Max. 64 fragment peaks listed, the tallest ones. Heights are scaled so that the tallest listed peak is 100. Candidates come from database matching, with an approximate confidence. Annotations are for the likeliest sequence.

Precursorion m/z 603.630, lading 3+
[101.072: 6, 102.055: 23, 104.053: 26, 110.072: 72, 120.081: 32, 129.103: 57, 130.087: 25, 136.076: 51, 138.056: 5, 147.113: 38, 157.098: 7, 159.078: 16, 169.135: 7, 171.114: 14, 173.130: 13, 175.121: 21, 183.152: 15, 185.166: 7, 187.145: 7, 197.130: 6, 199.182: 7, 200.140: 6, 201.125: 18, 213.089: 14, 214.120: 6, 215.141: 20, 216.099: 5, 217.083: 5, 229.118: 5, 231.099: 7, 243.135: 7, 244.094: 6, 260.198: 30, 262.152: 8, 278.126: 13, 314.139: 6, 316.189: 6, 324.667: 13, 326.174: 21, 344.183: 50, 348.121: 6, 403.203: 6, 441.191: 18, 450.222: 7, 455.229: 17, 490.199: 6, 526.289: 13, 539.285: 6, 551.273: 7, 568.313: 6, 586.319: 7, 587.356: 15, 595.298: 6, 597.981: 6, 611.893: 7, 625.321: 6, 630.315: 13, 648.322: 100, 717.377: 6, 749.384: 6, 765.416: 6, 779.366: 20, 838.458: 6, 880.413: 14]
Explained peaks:
147.113,y1 +K
450.222,y4 +DTS
551.273,y5 +T
648.322,y6 +P
324.667,y6^2
779.366,y7 +M
880.413,y8 +T
159.078,b2 +GT
216.099,b3 +G
586.319,b7
129.103,y1-H2O
130.087,y1-NH3
630.315,y6-H2O
455.229,b6-H2O
568.313,b7-H2O
314.139,int(PTD)
104.053,imm. M
Sequence: GTGSGLIGASGATMPTDTSK
How sure: 90%
Modified residues: none | Monoisotopic mass: 1807.8622 Da | Share of listed intensity explained: 37% | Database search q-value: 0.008 | Residues the ladder does not order: G1-T2, S4-I7, G8-A12, D17-S19

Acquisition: The biological material was derived from Homo sapiens. Conditions of this sample: strain: K562; genotype: expressing GFP-RING1B; treatment: vehicle (DMSO); extract: GFP-Trap pull-down. The proteins had been digested by trypsin. The spectra come from Q Exactive, and fragmentation was by HCD.